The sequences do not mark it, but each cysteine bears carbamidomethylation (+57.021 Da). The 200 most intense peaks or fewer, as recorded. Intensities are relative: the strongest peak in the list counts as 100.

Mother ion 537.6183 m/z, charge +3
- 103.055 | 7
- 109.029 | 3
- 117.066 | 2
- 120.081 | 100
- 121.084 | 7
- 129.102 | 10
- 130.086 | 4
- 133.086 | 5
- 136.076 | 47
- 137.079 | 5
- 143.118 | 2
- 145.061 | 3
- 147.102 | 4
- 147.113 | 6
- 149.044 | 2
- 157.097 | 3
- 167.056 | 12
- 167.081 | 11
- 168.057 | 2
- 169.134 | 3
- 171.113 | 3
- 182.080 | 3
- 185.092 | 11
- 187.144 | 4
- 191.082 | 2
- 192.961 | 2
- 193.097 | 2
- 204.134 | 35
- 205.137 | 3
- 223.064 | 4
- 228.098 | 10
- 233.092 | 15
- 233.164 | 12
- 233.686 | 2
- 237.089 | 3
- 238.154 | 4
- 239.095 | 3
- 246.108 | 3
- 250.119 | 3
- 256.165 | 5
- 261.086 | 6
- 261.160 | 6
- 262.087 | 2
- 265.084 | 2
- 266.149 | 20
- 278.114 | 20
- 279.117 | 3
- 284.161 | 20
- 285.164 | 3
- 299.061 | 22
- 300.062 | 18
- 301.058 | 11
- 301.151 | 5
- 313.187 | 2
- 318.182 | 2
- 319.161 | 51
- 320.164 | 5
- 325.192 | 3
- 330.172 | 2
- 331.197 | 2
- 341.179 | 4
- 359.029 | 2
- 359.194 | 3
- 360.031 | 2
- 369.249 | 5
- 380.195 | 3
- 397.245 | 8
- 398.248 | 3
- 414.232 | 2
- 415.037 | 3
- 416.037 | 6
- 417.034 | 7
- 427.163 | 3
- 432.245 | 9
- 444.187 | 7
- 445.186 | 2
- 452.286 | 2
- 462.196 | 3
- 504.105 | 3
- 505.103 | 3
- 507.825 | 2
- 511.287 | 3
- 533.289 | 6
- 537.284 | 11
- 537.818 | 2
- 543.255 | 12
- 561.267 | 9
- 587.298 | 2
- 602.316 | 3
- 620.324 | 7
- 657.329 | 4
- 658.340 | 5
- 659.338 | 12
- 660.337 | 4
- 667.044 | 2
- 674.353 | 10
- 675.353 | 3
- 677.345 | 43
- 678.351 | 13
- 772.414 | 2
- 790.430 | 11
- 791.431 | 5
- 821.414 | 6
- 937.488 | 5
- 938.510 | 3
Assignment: YNPSVIFLGSTIN(deam)GK (99%)
Modifications: deamidation on N13
Chemical formula: C74H115N17O23
Explained intensity: 73%
Backbone bonds with an ion: 12 of 14
Residues whose order the peaks leave open: Y1-N2, P3-S4
What each peak is:
| m/z | ion |
|---|---|
| 147.113 | y1 |
| 204.134 | y2 |
| 319.161 | y3 |
| 432.245 | y4 |
| 533.289 | y5 |
| 620.324 | y6 |
| 677.345 | y7 |
| 790.430 | y8 |
| 278.114 | b2 |
| 462.196 | b4 |
| 561.267 | b5 |
| 674.353 | b6 |
| 821.414 | b7 |
| 129.102 | y1-H2O |
| 130.086 | y1-NH3 |
| 301.151 | y3-H2O |
| 414.232 | y4-H2O |
| 602.316 | y6-H2O |
| 659.338 | y7-H2O |
| 330.172 | y7-H2O^2 |
| 772.414 | y8-H2O |
| 261.086 | b2-NH3 |
| 444.187 | b4-H2O |
| 543.255 | b5-H2O |
| 657.329 | b6-NH3 |
| 250.119 | a2 |
| 117.066 | internal-GS-CO |
| 143.118 | internal-LG-CO |
| 145.061 | internal-GS |
| 157.097 | internal-PS-CO |
| 167.081 | internal-PS-H2O |
| 171.113 | internal-LG |
| 185.092 | internal-PS |
| 228.098 | internal-GST-H2O |
| 233.164 | internal-IF-CO |
| 246.108 | internal-GST |
| 261.160 | internal-IF |
| 266.149 | internal-PSV-H2O |
| 284.161 | internal-PSV |
| 318.182 | internal-FLG |
| 359.194 | internal-LGST |
| 397.245 | internal-PSVI |
| 120.081 | imm(F) |
| 136.076 | imm(Y) |
| 121.084 | imm(F) isotope |
| 137.079 | imm(Y) isotope |
| 205.137 | y2 isotope |
| 262.087 | b2-NH3 isotope |
| 279.117 | b2 isotope |
| 285.164 | internal-PSV isotope |
| 320.164 | y3 isotope |
| 398.248 | internal-PSVI isotope |
| 445.186 | b4-H2O isotope |
| 660.337 | y7-H2O isotope |
| 675.353 | b6 isotope |
| 678.351 | y7 isotope |
| 791.431 | y8 isotope |

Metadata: Enzymatic digestion was performed using trypsin. For these measurements the instrument was Q Exactive HF and fragmentation was done by HCD.